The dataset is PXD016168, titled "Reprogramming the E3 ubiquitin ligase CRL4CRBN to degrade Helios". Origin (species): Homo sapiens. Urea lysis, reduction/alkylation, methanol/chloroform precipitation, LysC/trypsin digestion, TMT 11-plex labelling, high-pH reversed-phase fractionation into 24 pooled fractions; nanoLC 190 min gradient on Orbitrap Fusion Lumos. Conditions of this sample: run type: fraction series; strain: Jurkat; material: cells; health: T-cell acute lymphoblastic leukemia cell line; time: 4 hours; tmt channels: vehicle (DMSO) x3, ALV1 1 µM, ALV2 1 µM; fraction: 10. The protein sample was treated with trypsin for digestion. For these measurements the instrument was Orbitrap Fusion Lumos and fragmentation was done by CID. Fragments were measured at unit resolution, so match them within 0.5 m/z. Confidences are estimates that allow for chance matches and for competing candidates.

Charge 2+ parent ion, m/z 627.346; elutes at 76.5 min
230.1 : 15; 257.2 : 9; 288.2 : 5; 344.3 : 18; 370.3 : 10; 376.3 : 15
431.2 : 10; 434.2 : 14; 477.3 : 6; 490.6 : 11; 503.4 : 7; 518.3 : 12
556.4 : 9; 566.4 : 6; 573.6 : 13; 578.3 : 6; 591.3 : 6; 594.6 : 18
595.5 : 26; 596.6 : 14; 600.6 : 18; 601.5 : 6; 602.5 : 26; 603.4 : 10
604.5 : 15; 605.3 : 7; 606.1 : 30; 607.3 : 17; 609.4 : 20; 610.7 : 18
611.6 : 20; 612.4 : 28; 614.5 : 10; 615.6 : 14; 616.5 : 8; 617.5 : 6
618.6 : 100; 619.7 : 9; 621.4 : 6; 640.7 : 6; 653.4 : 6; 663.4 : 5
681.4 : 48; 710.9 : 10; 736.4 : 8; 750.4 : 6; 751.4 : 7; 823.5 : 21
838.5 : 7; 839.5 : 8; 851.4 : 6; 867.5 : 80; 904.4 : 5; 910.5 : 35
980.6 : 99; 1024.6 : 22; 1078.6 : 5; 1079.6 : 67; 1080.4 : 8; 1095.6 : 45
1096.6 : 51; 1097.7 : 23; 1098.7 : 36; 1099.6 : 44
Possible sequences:
1) [TMT6plex]-NSSYWLVR (confidence 99%)
Molecular formula: C55[13C]4H89N14[15N]O15
Monoisotopic mass: 1252.6767 Da
Explained intensity: 43%
Bond coverage: 7 of 7
Source protein: Huntingtin (HTT, P42858)
Position in protein: 858-865
Taxon: Homo sapiens
Order taken from the database: none
Fragment assignments:
- 618.6: prec-H2O^2+
- 980.6: b6
- 867.5: b5
- 1079.6: b7
- 681.4: b4
- 910.5: y7
- 823.5: y6
- 344.3: b1
- 518.3: b3
- 370.3: y3-NH3
- 431.2: b2
- 257.2: y2-NH3
- 839.5: a5
- 736.4: y5
- 1080.4: b7 isotope
- 653.4: a4
- 663.4: b4-H2O